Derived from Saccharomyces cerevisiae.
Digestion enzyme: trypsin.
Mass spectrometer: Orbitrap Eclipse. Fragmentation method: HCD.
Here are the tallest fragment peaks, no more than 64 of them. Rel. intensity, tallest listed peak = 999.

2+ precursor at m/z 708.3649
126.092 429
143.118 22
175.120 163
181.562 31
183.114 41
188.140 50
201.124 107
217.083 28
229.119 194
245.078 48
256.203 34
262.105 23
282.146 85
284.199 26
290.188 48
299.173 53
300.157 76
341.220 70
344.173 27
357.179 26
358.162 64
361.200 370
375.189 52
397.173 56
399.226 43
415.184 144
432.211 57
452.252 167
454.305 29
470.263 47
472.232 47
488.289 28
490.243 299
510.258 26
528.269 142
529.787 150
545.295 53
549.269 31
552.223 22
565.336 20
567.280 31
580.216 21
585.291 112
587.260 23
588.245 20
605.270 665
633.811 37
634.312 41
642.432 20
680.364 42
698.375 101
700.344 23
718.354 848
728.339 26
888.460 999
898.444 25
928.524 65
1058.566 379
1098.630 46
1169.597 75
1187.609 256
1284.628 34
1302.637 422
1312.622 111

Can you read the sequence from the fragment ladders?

Taking the precursor at m/z 708.3649 with its charge of 2+, we get a neutral mass of 1414.715 Da.

y-ion series, C-terminus onward, starting at 19.018 (water plus a proton):
y1 175.120: +156.102 = R
y2 361.200: +186.080 = W
y3 490.243: +129.043 = E
y4 605.270: +115.027 = D
y5 718.354: +113.084 = L/I
y? 888.460: +170.106 = maybe A + V, or G + L/I; order not shown
y? 1058.566: +170.106 = maybe A + V, or G + L/I; order not shown
y? 1187.609: +129.043 = E
y? 1302.637: +115.028 = D
Last y ion to whole peptide (MH+): 113.09 = L/I

b series from the N-terminal end, starting value H+ (1.007):
b2 229.119: +228.112 = maybe D + L/I, or E + V, or M + P; order not shown
b3 358.162: +129.043 = E
b? 528.269: +170.107 = maybe A + V, or G + L/I; order not shown
b? 698.375: +170.106 = maybe A + V, or G + L/I; order not shown

Combined: LDE(170.107 Da)(170.106 Da)LDEWR. These steps give only the mass of each gap. Leu and Ile weigh the same, so both are written L.

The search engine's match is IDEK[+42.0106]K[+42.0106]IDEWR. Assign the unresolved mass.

170.107: K[+42.0106], 170.106 by calculation
170.106: K[+42.0106], 170.106 by calculation
The peptide's calculated mass is 1414.709 Da.

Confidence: 90%
Peak labels:
* 126.092 = imm K(ac)-NH3
* 143.118 = imm K(ac)
* 175.120 = y1
* 201.124 = a2
* 217.083 = DE-CO internal
* 229.119 = b2
* 245.078 = DE internal
* 256.203 = K[+42.0106]I-CO internal
* 282.146 = EK[+42.0106]-H2O internal
* 284.199 = K[+42.0106]I internal
* 300.157 = EK[+42.0106] internal
* 341.220 = K[+42.0106]K[+42.0106] internal
* 344.173 = y2-NH3
* 358.162 = b3
* 361.200 = y2
* 397.173 = DEK[+42.0106]-H2O internal
* 399.226 = K[+42.0106]ID internal
* 415.184 = DEK[+42.0106] internal
* 452.252 = EK[+42.0106]K[+42.0106]-H2O internal
* 454.305 = K[+42.0106]K[+42.0106]I internal
* 470.263 = EK[+42.0106]K[+42.0106] internal
* 472.232 = y3-H2O
* 490.243 = y3
* 510.258 = b4-H2O
* 528.269 = b4
* 529.787 = y7^2+
* 585.291 = DEK[+42.0106]K[+42.0106] internal
* 587.260 = y4-H2O
* 588.245 = y4-NH3
* 605.270 = y4
* 680.364 = b5-H2O
* 698.375 = b5
* 700.344 = y5-H2O
* 718.354 = y5
* 888.460 = y6
* 1058.566 = y7
* 1169.597 = y8-H2O
* 1187.609 = y8
* 1284.628 = y9-H2O
* 1302.637 = y9